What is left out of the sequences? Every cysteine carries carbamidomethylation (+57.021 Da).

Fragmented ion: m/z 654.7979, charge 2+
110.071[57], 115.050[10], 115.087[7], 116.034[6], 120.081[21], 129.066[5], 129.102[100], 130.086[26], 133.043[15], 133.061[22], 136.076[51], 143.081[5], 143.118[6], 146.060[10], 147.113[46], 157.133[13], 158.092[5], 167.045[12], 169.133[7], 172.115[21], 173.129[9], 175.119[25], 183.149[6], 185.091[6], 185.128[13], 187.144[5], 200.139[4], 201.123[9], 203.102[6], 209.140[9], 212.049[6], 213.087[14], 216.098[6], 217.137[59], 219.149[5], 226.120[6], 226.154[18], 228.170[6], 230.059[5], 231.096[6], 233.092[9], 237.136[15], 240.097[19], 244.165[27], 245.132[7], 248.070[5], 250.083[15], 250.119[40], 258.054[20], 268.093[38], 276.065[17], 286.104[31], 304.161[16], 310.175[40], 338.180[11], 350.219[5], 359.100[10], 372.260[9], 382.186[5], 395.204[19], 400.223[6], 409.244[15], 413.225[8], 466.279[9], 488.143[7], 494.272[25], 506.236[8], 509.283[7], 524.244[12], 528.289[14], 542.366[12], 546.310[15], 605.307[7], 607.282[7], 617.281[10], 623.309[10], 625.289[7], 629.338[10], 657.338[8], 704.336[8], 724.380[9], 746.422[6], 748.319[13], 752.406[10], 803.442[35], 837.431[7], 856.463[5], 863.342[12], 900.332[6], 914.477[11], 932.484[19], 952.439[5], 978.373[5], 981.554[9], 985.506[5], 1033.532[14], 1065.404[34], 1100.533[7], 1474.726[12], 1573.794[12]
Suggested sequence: [Formyl]-SCTEGSLHVYK
Estimated confidence: fairly confident, 90%
Modified residues: formylation on the N-terminus
Formula: C55H85N15O20S
Monoisotopic mass: 1307.5816 Da
Precursor mass error: -0.3 ppm
Intensity explained: 37%
Cleavages seen: 9 of 10
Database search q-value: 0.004
Measured neutral mass: 1307.581 Da
Order not fixed by the main ion series: S6-L7
Peaks accounted for: 147.113 is y1 +K; 310.175 is y2 +Y; 409.244 is y3 +V; 546.310 is y4 +H; 746.422 is y6 +SL; 803.442 is y7 +G; 932.484 is y8 +E; 1033.532 is y9 +T; 116.034 is b1 +[Formyl]-S; 276.065 is b2 +C; 129.102 is y1-H2O; 130.086 is y1-NH3; 914.477 is y8-H2O; 258.054 is b2-H2O; 359.100 is b3-H2O; 488.143 is b4-H2O; 248.070 is a2; 338.180 is internal-SLH; 350.219 is internal-LHV; 395.204 is internal-GSLH; 110.071 is imm(H); 133.043 is imm(C(cam)); 136.076 is imm(Y)

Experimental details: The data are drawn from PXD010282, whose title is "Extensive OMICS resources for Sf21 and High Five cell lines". Organisms in this study: Spodoptera frugiperda and Trichoplusia ni. Sample details: strain: Sf21; material: cells; extract: tryptic peptides, high pH reversed-phase prefractionated; method: MaxQuant Andromeda peak list, HCD FTMS. Digested with trypsin. Charge deconvolution was applied to those fragments whose charge was readable.